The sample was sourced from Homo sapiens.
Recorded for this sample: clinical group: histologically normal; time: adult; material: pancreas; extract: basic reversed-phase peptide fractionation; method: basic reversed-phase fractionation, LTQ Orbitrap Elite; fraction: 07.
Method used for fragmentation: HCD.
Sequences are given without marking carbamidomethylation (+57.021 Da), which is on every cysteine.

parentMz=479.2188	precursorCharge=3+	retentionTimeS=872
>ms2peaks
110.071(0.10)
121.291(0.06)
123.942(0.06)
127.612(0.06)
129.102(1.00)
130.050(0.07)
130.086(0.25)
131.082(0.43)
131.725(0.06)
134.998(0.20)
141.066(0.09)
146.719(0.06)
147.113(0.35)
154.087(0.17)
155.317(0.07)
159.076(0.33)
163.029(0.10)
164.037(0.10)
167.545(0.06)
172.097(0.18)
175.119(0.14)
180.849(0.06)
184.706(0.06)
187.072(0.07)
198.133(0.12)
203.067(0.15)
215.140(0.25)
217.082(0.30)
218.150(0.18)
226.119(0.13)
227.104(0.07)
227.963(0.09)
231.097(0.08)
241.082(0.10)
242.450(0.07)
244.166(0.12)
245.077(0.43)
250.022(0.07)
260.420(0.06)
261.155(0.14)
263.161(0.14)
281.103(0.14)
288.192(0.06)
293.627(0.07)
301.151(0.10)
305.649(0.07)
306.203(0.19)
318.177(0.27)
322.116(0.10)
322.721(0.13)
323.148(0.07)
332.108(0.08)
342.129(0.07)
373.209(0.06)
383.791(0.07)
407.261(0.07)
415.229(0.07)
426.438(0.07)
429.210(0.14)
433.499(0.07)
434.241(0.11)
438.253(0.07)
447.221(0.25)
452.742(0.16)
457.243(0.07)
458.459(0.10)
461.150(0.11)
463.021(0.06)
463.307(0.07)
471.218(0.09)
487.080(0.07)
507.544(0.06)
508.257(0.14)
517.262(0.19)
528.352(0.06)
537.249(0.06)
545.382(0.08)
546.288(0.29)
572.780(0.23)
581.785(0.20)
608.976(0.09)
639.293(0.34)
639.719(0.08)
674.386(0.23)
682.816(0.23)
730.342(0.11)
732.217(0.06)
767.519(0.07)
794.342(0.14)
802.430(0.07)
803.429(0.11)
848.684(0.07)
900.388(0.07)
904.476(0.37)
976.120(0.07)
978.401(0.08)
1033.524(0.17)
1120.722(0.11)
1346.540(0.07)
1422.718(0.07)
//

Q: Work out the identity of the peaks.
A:
y1-H2O 129.102
y1-NH3 130.086
y2++ 131.082
b2-H2O 141.066
y1 147.113
b2 159.076
y2 261.155
y3-NH3 301.151
y3 318.177
SDE internal 332.108
y4-H2O 429.210
y4 447.221
y8++ 452.742
SDEE internal 461.150
y9-H2O++ 508.257
y9++ 517.262
y5 546.288
y10-H2O++ 572.780
y10++ 581.785
y11++ 639.293
y6 674.386
y12++ 682.816
y7 803.429
y8 904.476
y9 1033.524

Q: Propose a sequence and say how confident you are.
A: ASDEETEKVEGNK
Posterior probability: 90%

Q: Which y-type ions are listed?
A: y1, y2, y3, y4, y5, y6, y7, y8, y9, y10, y11 and y12.

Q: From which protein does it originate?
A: Eukaryotic translation initiation factor 5B (EIF5B, O60841), residues 510 to 522.

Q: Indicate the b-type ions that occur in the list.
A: b2.

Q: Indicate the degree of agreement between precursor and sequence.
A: m/z calculated: 479.2231. Resulting error: -8.9 ppm.